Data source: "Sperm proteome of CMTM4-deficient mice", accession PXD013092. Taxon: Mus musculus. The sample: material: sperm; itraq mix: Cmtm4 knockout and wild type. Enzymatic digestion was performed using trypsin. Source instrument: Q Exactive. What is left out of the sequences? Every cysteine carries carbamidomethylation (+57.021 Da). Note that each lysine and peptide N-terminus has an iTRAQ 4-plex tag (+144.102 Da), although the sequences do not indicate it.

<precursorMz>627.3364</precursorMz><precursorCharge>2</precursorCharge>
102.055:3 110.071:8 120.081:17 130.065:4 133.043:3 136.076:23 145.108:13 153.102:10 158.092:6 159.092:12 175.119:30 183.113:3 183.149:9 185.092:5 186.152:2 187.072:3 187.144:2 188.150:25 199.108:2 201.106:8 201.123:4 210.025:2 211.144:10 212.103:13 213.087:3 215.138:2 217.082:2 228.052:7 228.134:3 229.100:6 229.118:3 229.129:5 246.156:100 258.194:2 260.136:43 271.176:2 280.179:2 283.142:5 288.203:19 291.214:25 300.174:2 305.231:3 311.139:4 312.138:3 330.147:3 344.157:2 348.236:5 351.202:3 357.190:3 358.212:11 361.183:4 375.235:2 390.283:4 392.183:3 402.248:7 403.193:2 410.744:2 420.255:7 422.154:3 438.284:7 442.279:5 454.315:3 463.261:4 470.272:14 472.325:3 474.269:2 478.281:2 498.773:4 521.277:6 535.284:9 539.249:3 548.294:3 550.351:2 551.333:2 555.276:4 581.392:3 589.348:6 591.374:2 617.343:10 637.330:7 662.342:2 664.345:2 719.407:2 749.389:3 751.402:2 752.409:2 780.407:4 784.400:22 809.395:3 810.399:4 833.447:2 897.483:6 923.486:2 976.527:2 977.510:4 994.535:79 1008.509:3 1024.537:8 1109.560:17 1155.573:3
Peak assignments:
- y1 +R, 175.12
- y2 +A, 246.16
- y3 +D, 361.18
- y4 +L, 474.27
- y5 +Y, 637.33
- y6 +F, 784.40
- y7 +L, 897.48
- y8 +P, 994.54
- b1 +D, 260.14
- b2 +P, 357.19
- b3 +L, 470.27
- b4 +F, 617.34
- b5 +Y, 780.41
- b7 +LD, 1008.51
- y1-NH3, 158.09
- y2-NH3, 229.13
- y3-NH3, 344.16
- y8-H2O, 976.53
- y8-NH3, 977.51
- a3, 442.28
- a4, 589.35
- a5, 752.41
- int PL-CO, 183.15
- int DA, 187.07
- int LD-CO, 201.12
- int PL, 211.14
- int LD, 229.12
- int FY-CO, 283.14
- int FY, 311.14
- int PLF, 358.21
- int YLD, 392.18
- int PLFY, 521.28
- int FYLD, 539.25
- int PLFYLD, 749.39
- immonium F, 120.08
- immonium Y, 136.08
- tag ion, 145.11
Peptide matches:
#1 DPLFYLDAR, probability 0.99
Modified residues: only the fixed ones
Molecular formula: C56[13C]3H88N13[15N]O16
Share of listed intensity explained: 60%
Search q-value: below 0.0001
Protein: Long-chain fatty acid transport protein 4 (Slc27a4, Q91VE0)
Taxon: Mus musculus
Measured neutral mass: 1252.658 Da
Residues whose order the peaks leave open: none